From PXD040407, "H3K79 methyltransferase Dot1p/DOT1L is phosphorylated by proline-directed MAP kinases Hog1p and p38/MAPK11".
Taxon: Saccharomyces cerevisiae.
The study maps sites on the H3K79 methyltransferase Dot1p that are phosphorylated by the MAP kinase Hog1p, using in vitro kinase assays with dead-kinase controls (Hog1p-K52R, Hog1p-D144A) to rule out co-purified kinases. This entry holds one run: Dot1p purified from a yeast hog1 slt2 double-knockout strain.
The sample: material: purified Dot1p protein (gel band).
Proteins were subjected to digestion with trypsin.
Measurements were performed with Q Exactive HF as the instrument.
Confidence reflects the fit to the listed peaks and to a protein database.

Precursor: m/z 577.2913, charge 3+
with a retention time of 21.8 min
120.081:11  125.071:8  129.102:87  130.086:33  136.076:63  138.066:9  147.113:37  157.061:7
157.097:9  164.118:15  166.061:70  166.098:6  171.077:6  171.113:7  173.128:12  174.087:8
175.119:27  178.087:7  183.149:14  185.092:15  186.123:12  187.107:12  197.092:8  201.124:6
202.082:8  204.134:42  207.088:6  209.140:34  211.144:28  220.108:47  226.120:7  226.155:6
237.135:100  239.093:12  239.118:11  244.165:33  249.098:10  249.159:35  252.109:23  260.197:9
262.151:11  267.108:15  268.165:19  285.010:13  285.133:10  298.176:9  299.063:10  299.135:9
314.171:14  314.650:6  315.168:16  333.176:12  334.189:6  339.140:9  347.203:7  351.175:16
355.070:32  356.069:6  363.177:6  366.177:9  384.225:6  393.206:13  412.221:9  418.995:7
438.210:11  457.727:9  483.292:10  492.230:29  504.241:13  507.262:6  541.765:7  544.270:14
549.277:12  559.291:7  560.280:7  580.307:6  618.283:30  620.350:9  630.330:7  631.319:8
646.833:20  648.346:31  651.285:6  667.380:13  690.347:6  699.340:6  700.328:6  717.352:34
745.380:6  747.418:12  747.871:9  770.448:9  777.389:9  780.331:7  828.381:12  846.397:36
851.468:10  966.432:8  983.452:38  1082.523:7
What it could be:
1. VHNSPLVHEVNGNEGK	0.99
PTMs: none
Formula: C73H116N24O25
Matched intensity: 48%
Backbone bonds with an ion: 13 of 15
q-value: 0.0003
Neutral mass: 1728.852 Da
Labelled peaks: 147.113 is y1, 204.134 is y2, 333.176 is y3, 504.241 is y5, 618.283 is y6, 717.352 is y7, 846.397 is y8, 983.452 is y9, 492.230 is y9++, 1082.523 is y10, 541.765 is y10++, 646.833 is y12++, 690.347 is y13++, 544.270 is y15+++, 237.135 is b2, 351.175 is b3, 438.210 is b4, 648.346 is b6, 747.418 is b7, 507.262 is b9++, 129.102 is y1-H2O, 130.086 is y1-NH3, 186.123 is y2-H2O, 187.107 is y2-NH3, 315.168 is y3-H2O, 700.328 is y7-NH3, 828.381 is y8-H2O, 966.432 is y9-NH3, 630.330 is b6-H2O, 631.319 is b6-NH3, 209.140 is a2, 620.350 is a6, 298.176 is int SPL, 299.135 is int NSP, 339.140 is int HNS, 366.177 is int VHE, 412.221 is int NSPL